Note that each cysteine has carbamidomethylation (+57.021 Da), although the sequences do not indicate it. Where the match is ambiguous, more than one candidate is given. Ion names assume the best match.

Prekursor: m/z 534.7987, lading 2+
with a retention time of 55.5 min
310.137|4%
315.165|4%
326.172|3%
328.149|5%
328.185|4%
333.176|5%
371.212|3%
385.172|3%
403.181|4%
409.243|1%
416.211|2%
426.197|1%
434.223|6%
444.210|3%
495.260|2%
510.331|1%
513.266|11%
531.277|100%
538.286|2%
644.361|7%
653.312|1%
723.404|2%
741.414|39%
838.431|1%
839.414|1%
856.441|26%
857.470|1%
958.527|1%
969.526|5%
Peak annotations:
333.176,y3 +EGK
434.223,y4 +T
531.277,y5 +P
644.361,y6 +I
741.414,y7 +P
371.212,y7++
856.441,y8 +D
969.526,y9 +L
328.185,b3 +VLD
315.165,y3-H2O
416.211,y4-H2O
513.266,y5-H2O
723.404,y7-H2O
838.431,y8-H2O
839.414,y8-NH3
310.137,int PTE-H2O
326.172,int LDP
328.149,int PTE
385.172,int PTEG
409.243,int PIPT
538.286,int PIPTE
Leading candidate: VLDPIPTEGK
Reliability: 99%
Modifications: none; Calculated monoisotopic mass: 1067.5863 Da; Explained intensity: 94%; Bond coverage: 7 of 9; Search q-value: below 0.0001; Measured neutral mass: 1067.583 Da

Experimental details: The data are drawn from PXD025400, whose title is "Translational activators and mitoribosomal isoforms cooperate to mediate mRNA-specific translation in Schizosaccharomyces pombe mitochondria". The sample is from Schizosaccharomyces pombe 927. Protein cleavage by trypsin. The experiment used timsTOF Pro as its mass spectrometer.